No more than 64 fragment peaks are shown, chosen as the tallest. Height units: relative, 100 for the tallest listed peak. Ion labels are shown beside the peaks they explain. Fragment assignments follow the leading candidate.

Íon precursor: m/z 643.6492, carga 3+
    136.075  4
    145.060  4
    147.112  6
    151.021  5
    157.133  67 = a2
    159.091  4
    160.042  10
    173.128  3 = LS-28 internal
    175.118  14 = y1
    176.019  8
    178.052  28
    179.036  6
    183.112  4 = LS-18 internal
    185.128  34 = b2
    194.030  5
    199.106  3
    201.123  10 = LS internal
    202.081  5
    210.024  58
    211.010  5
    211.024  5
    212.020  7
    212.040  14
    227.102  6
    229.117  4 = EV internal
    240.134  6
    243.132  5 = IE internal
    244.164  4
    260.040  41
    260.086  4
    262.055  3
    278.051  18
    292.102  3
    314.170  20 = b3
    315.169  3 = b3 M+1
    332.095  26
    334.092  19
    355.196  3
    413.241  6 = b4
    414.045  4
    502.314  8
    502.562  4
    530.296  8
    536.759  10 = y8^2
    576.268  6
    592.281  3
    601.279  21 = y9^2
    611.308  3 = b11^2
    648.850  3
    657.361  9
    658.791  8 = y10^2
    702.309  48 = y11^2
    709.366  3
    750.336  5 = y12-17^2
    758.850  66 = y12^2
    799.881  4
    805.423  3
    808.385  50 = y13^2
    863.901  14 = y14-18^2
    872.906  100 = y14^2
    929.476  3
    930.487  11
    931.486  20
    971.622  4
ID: AIEVLSDEHAREMC[Carbamidomethyl]LR (prob. 99%)
Modifications: carbamidomethylation on C14
Chemical formula: C79H133N25O27S2
Theoretical neutral mass: 1927.9244 Da
Explained intensity: 55%
Cleavages seen: 9 of 15

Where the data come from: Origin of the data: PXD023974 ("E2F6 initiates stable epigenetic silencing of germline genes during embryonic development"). Species sampled: Mus musculus. Sample conditions: strain: E14TG2a embryonic stem cells; material: nuclear extract; genotype: 3xHA-E2F6 expressing; treatment: anti-HA immunoprecipitation. Measured on Q Exactive Plus.